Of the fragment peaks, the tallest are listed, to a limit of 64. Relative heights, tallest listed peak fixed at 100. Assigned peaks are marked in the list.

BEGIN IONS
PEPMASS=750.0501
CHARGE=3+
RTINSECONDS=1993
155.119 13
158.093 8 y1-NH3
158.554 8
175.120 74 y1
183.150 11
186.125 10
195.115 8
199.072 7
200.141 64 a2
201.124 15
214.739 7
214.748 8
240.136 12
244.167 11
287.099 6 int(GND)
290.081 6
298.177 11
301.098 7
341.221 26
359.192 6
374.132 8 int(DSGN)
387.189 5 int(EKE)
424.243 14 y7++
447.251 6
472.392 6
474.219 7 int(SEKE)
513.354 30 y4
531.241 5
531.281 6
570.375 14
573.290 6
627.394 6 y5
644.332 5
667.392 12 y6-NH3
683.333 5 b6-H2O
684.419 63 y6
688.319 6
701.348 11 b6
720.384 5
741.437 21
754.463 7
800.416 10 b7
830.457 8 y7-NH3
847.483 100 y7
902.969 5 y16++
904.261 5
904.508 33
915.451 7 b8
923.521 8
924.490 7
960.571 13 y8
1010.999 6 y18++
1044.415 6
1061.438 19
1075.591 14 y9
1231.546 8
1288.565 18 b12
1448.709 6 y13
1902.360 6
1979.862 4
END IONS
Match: [+57.0215]-AVSEKEVDSGNDIYGNPIKR 50%; alternatively AVSE[+57.0215]KEVDSGNDIYGNPIKR 10%; alternatively AVSEK[+57.0215]EVDSGNDIYGNPIKR 5%; alternatively AVSEKE[+57.0215]VDSGNDIYGNPIKR 5%
Measured neutral mass: 2247.128 Da

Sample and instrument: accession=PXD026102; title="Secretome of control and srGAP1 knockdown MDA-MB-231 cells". The sample was taken from Homo sapiens. Sample details: strain: MDA-MB-231; material: conditioned medium (secretome); health: breast cancer; time: 48 h conditioning. Digested with trypsin. Run on Q Exactive HF.